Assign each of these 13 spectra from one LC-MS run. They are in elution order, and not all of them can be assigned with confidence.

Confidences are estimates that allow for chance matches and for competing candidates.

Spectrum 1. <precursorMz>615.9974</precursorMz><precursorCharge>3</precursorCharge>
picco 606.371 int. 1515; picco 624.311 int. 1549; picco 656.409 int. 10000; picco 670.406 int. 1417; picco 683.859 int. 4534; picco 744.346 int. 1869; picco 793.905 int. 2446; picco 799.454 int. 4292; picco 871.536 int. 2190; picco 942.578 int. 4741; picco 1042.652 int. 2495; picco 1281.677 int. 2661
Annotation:
656.409 → y6
871.536 → y8
942.578 → y9
606.371 → y12^2
670.406 → y13^2
799.454 → y15^2
Suggested sequence: TM(+15.99)EEQGLVASKPVAITR
Est. probability: 0.90

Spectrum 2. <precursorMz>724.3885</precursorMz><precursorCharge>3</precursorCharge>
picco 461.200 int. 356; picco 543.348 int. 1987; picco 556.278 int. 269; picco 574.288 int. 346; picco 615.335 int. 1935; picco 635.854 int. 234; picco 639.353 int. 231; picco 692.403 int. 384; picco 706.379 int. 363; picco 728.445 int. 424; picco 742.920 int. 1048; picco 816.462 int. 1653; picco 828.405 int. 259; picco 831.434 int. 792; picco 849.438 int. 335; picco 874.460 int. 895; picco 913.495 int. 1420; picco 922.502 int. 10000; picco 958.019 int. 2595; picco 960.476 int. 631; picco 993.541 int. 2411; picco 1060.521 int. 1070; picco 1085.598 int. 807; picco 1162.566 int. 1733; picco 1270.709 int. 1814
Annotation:
543.348 → y5
1085.598 → y10
1270.709 → y11
635.854 → y11^2
692.403 → y12^2
742.920 → y13^2
816.462 → y14^2
922.502 → y16^2
958.019 → y17^2
993.541 → y18^2
913.495 → y16-18^2
461.200 → int(PDFT)
574.288 → int(PDFTL)
Suggested sequence: GQAAPDFTLK(+57.02)DQNGKPVSLK
Est. probability: 0.40

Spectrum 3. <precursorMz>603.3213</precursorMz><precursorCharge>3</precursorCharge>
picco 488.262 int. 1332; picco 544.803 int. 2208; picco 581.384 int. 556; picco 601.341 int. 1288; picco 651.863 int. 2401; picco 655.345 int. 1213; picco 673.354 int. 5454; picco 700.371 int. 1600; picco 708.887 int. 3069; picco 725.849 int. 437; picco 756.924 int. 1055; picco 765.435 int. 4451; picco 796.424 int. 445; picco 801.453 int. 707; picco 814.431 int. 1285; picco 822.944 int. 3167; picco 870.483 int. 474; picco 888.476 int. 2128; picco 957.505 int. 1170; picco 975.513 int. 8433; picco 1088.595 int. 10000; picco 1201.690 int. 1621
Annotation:
673.354 → y5
801.453 → y6
888.476 → y7
975.513 → y8
488.262 → y8^2
1088.595 → y9
544.803 → y9^2
1201.690 → y10
601.341 → y10^2
651.863 → y11^2
708.887 → y12^2
765.435 → y13^2
822.944 → y14^2
655.345 → y5-18
870.483 → y7-18
957.505 → y8-18
756.924 → y13-17^2
814.431 → y14-17^2
700.371 → b12-18^2
Suggested sequence: YDLNTIISSKPK(+57.02)DEK
Est. probability: 0.55
Competing matches: YDLNTIISSKPKDE(+57.02)K, 0.10; YDLNTIISSKPKDEK(+57.02), 0.05

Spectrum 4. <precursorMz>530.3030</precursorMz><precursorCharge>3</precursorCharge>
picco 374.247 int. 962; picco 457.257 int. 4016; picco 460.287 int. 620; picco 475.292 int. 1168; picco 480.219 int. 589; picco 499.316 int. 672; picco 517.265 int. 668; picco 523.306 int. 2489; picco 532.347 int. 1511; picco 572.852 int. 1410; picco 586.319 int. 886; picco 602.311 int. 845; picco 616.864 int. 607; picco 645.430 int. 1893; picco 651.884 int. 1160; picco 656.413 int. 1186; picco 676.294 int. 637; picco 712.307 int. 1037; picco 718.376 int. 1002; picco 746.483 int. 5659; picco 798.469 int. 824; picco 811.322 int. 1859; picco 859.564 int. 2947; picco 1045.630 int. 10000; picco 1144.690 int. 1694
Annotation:
532.347 → y4
645.430 → y5
746.483 → y6
859.564 → y7
1045.630 → y9
1144.690 → y10
572.852 → y10^2
651.884 → y12^2
Suggested sequence: NTAASVGEITLK(+57.02)VTK
Est. probability: 0.65
Competing matches: NTAASVGEITLKVTK(+57.02), 0.05

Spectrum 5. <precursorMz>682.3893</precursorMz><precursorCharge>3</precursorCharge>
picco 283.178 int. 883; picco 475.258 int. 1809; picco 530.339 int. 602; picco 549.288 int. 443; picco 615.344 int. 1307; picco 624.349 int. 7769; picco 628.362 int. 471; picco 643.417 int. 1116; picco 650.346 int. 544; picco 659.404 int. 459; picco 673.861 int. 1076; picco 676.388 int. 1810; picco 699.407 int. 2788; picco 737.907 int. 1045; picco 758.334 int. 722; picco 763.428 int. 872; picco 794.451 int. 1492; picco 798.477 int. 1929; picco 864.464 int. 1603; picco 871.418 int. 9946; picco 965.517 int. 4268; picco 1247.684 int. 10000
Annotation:
549.288 → y5
650.346 → y6
763.428 → y7
864.464 → y8
965.517 → y9
1247.684 → y11
624.349 → y11^2
737.907 → y14^2
794.451 → y15^2
628.362 → b6
699.407 → b7
798.477 → b8
615.344 → y11-18^2
676.388 → precursor-18^3
283.178 → int(PK(+57.02))
Suggested sequence: KDTIIGAVPK(+57.02)TTLTSSLDK
Est. probability: 0.75

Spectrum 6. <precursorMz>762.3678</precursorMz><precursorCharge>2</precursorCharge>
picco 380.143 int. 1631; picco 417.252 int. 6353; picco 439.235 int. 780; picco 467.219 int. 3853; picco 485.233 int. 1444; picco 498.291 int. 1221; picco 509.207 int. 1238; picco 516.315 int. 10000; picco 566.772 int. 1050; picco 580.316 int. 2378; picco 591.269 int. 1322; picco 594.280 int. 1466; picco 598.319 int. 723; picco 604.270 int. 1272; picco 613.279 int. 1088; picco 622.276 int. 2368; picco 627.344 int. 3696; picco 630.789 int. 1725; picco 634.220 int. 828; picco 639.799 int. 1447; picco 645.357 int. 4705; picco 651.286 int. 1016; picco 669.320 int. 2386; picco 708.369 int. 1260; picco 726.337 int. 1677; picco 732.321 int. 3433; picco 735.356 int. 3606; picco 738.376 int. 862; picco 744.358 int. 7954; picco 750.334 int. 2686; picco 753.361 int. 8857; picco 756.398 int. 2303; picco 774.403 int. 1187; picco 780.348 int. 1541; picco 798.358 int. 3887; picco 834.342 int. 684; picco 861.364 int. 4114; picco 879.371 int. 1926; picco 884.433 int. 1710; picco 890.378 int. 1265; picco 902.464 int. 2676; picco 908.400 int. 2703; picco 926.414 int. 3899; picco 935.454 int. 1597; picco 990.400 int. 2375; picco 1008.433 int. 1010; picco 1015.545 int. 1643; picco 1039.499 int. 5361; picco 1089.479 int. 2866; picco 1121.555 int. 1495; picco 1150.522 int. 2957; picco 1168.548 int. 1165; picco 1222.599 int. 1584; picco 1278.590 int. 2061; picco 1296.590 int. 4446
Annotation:
417.252 → y3
516.315 → y4
645.357 → y5
774.403 → y6
902.464 → y7
1015.545 → y8
1168.548 → y9
1296.590 → y10
622.276 → b5
750.334 → b6
879.371 → b7
1008.433 → b8
627.344 → y5-18
756.398 → y6-18
884.433 → y7-18
1150.522 → y9-18
1278.590 → y10-18
639.799 → y10-18^2
604.270 → b5-18
732.321 → b6-18
861.364 → b7-18
990.400 → b8-18
1089.479 → b9-18
594.280 → a5
753.361 → precursor-18^2
Suggested sequence: QVQEIQEEVLER + an aluminium ion in place of three protons (+23.958 Da) (site open)
Est. probability: 0.90

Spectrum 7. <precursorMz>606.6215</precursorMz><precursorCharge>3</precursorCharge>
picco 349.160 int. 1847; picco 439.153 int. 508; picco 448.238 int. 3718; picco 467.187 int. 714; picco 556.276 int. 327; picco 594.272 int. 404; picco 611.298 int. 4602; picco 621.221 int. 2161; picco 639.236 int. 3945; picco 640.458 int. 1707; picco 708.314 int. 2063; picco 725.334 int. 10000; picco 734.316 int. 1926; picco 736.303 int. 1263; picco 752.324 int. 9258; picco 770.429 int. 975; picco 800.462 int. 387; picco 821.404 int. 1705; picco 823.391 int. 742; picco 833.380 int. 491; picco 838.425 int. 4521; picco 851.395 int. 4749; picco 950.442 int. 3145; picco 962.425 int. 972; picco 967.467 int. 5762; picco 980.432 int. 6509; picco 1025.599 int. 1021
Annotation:
349.160 → y2
448.238 → y3
611.298 → y4
725.334 → y5
838.425 → y6
967.467 → y7
467.187 → b4
639.236 → b6
752.324 → b7
851.395 → b8
980.432 → b9
594.272 → y4-17
708.314 → y5-17
821.404 → y6-17
950.442 → y7-17
621.221 → b6-18
734.316 → b7-18
833.380 → b8-18
962.425 → b9-18
823.391 → a8
Suggested sequence: EAHEGDLVELNYVC(+57.02)R(+14.02)
Est. probability: 0.90

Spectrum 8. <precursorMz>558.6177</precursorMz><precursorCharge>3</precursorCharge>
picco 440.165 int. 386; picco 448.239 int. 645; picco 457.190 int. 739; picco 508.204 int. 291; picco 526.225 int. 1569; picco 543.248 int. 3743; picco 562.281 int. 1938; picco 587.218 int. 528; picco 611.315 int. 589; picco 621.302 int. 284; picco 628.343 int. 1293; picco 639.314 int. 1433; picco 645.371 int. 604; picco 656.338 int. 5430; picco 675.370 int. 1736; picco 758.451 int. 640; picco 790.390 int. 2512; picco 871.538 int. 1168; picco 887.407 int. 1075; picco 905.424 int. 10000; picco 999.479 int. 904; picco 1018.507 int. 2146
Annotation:
448.239 → y4
562.281 → y5
675.370 → y6
790.390 → y7
905.424 → y8
1018.507 → y9
543.248 → b6
656.338 → b7
999.479 → b10
887.407 → y8-18
526.225 → b6-17
639.314 → b7-17
628.343 → a7
Suggested sequence: AKGDGNILDDLNEATK
Est. probability: 0.90

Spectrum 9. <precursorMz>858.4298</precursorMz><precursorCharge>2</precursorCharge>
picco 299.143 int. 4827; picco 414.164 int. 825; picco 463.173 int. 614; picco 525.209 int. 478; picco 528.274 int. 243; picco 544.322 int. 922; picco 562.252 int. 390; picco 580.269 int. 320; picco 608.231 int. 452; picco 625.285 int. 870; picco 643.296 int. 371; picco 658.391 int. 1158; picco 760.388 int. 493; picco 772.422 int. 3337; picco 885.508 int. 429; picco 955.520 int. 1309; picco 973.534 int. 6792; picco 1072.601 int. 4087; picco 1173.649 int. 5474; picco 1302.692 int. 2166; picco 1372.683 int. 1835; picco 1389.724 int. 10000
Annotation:
658.391 → y6
973.534 → y9
1072.601 → y10
1173.649 → y11
1302.692 → y12
1389.724 → y13
414.164 → b3
955.520 → y9-18
299.143 → a2
Suggested sequence: YYSETVS(+27.99)SLNNVLAK
Est. probability: 0.20
Competing matches: YYSETVSS(+27.99)LNNVLAK, 0.20

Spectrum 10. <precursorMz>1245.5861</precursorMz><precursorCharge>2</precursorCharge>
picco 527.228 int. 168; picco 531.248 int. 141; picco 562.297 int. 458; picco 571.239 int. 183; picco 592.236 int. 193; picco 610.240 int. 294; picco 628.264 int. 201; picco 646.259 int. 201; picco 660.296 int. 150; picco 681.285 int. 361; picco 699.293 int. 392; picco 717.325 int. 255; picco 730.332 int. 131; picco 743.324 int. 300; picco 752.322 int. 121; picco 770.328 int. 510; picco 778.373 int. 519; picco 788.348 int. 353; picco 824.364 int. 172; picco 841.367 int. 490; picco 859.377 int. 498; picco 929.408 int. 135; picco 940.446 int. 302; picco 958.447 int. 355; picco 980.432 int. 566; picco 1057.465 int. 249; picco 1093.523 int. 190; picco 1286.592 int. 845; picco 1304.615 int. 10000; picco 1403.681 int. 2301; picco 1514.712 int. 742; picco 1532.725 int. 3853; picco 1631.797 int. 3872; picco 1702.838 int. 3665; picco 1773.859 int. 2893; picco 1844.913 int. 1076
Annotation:
562.297 → y4
778.373 → y6
980.432 → y8
1093.523 → y9
1304.615 → y11
1403.681 → y12
1532.725 → y13
1631.797 → y14
1702.838 → y15
1773.859 → y16
1844.913 → y17
646.259 → b6
788.348 → b8
859.377 → b9
958.447 → b10
1286.592 → y11-18
1514.712 → y13-18
628.264 → b6-18
699.293 → b7-18
770.328 → b8-18
841.367 → b9-18
940.446 → b10-18
Suggested sequence: EAQDTTAAAVEVPNLSDSEWQTK
Est. probability: 0.99

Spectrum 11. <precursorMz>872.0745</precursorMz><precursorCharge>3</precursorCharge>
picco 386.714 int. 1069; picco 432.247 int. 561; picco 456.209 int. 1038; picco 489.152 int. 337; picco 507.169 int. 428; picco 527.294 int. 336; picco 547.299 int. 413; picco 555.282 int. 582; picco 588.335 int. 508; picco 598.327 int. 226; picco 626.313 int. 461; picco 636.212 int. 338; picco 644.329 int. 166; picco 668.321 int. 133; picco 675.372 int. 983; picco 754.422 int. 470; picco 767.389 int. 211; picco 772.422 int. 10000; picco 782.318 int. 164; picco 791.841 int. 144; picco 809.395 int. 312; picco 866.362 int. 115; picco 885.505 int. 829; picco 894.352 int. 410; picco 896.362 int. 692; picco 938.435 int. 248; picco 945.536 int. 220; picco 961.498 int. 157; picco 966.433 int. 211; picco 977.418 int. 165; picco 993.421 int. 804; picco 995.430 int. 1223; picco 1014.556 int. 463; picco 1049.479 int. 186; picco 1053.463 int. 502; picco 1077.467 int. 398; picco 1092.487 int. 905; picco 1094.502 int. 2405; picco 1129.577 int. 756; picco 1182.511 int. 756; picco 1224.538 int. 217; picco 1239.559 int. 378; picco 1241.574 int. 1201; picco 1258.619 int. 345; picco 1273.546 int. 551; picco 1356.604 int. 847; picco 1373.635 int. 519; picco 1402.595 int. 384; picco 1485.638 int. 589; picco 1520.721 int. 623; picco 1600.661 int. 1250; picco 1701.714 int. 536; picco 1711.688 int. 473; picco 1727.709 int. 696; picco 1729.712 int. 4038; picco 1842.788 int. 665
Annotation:
432.247 → y4
588.335 → y6
675.372 → y7
772.422 → y8
386.714 → y8^2
885.505 → y9
1014.556 → y10
1129.577 → y11
1258.619 → y12
1373.635 → y13
1520.721 → y14
782.318 → b7
896.362 → b8
995.430 → b9
1094.502 → b10
1241.574 → b11
1356.604 → b12
1485.638 → b13
1600.661 → b14
1729.712 → b15
1842.788 → b16
754.422 → y8-18
977.418 → b9-18
1077.467 → b10-17
1224.538 → b11-17
791.841 → b14-18^2
1711.688 → b15-18
1701.714 → a15
456.209 → int(PSGVD)
507.169 → int(FDED)
547.299 → int(PHNVV)
555.282 → int(PSGVDV)
Suggested sequence: (+27.99)-NNAGYPHNVVFDEDEIPSGVDVAK
Est. probability: 0.75

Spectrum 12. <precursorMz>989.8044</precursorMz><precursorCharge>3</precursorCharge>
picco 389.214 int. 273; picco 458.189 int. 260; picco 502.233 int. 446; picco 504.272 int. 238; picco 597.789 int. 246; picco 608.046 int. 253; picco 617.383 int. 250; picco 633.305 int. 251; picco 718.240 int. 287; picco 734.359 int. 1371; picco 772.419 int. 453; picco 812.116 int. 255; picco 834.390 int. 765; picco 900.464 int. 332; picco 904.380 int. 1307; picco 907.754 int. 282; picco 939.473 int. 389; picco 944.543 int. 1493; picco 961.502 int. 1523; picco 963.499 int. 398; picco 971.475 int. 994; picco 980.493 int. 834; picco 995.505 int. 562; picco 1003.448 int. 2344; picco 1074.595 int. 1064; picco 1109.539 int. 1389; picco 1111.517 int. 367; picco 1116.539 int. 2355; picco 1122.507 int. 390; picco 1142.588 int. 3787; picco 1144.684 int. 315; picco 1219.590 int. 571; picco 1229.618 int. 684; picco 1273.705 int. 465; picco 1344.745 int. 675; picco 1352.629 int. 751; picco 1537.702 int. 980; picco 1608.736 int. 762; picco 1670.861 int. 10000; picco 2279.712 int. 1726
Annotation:
504.272 → y4
633.305 → y5
734.359 → y6
980.493 → y8
1352.629 → y11
1537.702 → y13
1608.736 → y14
904.380 → b8
1003.448 → b9
502.233 → b9^2
1116.539 → b10
1229.618 → b11
1219.590 → y10-18
Suggested sequence: VHSNSDTYVLLEAGQDEQFVTEDELK via the M+1 peak
Est. probability: 0.90

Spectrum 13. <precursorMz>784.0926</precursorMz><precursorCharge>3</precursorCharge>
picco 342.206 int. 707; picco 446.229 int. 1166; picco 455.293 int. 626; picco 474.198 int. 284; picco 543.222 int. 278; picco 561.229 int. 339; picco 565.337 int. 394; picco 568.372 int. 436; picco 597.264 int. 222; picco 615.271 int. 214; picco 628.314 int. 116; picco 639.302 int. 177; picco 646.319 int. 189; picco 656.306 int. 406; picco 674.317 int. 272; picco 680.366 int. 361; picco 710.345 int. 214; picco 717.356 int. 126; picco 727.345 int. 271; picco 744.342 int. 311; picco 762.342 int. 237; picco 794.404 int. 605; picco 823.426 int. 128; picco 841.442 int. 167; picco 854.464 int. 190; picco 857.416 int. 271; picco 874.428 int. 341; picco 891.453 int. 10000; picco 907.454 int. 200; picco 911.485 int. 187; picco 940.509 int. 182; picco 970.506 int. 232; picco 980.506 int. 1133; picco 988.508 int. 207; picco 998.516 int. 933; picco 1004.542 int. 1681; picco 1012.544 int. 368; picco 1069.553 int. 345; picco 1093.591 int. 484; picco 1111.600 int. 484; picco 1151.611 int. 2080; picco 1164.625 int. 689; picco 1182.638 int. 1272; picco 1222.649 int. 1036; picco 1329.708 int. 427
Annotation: no assignments
Suggested sequence: unidentified

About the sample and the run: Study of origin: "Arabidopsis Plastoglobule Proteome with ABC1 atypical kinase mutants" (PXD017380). The material is from Arabidopsis thaliana. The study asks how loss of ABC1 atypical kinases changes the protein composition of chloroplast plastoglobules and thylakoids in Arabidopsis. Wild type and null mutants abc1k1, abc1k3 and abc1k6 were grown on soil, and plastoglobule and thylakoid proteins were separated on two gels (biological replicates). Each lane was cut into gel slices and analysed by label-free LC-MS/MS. Conditions of this sample: strain: Col-0; time: 2.5 weeks growth; medium: soil, 16 hour photoperiod. Proteolytic enzyme: trypsin. The instrument was Q Exactive.